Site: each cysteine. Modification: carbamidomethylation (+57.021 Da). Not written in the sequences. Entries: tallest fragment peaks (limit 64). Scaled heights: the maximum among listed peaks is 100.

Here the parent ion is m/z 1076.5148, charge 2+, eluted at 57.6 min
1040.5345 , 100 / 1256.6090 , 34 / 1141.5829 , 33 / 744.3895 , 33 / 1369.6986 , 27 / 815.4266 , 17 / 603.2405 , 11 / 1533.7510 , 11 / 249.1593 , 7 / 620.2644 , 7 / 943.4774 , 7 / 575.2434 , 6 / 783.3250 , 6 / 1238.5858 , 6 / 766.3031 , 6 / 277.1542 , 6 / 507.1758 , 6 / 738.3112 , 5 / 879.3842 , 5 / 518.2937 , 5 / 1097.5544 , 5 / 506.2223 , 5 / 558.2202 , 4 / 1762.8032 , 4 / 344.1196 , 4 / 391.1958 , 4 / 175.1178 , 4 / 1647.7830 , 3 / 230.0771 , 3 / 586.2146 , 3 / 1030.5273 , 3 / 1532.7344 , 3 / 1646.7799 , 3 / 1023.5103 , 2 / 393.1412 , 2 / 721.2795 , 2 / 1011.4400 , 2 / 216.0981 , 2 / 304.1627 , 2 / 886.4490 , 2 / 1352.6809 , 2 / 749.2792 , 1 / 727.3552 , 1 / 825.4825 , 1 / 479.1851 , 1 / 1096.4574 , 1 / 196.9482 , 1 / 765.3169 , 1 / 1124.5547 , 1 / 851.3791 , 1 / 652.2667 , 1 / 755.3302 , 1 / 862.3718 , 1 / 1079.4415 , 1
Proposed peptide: YLNDNYLDTPGAAPETIER
Conf.: 0.99
Calculated monoisotopic mass: 2151.0120 Da | Error: +1.4 ppm | Explained intensity: 85% | Backbone bonds with an ion: 15 of 18 | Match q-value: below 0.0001 | Protein's organism: Sordaria macrospora | Peptide ends: one end was not made by the enzyme | Residues whose order the peaks leave open: Y1-L2, P14-E15, T16-I17
Explained peaks: y10 (1040.5345) | y12 (1256.6090) | y11 (1141.5829) | y6 (744.3895) | y13 (1369.6986) | y7 (815.4266) | b5-NH3 (603.2405) | a2 (249.1593) | b5 (620.2644) | y9 (943.4774) | b6 (783.3250) | y12-H2O (1238.5858) | b6-NH3 (766.3031) | b2 (277.1542) | b7-NH3 (879.3842) | y4 (518.2937) | b4 (506.2223) | int(NDN) (344.1196) | b3 (391.1958) | y1 (175.1178) | y15 iso1 (1647.7830) | int(ND) (230.0771) | y14 (1532.7344) | y15 (1646.7799) | y10-NH3 (1023.5103) | int(DNY) (393.1412) | b8 (1011.4400) | y2 (304.1627) | y8 (886.4490) | y13-NH3 (1352.6809) | y6-NH3 (727.3552) | b6-H2O (765.3169) | y11-NH3 (1124.5547) | a6 (755.3302)

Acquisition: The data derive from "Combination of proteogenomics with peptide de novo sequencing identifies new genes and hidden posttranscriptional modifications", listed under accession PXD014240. The sample was prepared from Sordaria macrospora. Experimental condition: strain: R19027 (wild type); genotype: wild type; genome: PRJNA391581; material: mycelium; time: 7 days; medium: BMM liquid medium; method: trypsin digestion, pH 8. Proteolysis was carried out with trypsin.